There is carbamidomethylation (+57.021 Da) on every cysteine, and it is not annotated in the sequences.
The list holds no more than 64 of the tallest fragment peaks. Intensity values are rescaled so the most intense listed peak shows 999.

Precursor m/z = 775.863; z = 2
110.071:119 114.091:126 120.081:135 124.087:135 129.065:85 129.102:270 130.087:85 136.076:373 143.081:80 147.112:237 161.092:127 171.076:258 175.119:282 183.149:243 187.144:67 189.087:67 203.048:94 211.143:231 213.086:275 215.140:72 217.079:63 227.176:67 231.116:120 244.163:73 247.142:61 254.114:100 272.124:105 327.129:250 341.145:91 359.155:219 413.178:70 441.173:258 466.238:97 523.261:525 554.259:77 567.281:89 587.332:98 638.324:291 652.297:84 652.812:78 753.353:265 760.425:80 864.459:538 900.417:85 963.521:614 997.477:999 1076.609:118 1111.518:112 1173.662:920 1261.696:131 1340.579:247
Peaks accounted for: 175.119 y1 +R; 466.238 y4 +AGY; 567.281 y5 +T; 638.324 y6 +A; 753.353 y7 +D; 900.417 y8 +F; 997.477 y9 +P; 1111.518 y10 +N; 1340.579 y12 +DN; 211.143 b2 +IP; 554.259 b5 +DNN; 183.149 a2; 327.129 internal-PDN; 359.155 internal-DATA; 441.173 internal-PDNN; 120.081 immonium F; 136.076 immonium Y
Potential peptides:
1. IPDNNPFDATAGYR - 99%
Mods: none
Chemical formula: C68H99N19O23
Calculated mass: 1549.7161 Da
Share of listed intensity explained: 41%
Cleavages seen: 9 of 13
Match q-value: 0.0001
Source protein: Rab11 family-interacting protein 2 (Rab11fip2, G3XA57)
Position in protein: 436-449

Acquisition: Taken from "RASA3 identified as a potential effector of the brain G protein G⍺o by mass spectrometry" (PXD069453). The sample material stems from Mus musculus. Sample conditions: material: whole brain lysate immunoprecipitate; treatment: control IgG IP; extract: gel plug in-gel tryptic digest. Protease: trypsin. The mass spectrometer used for acquisition was Q Exactive Plus.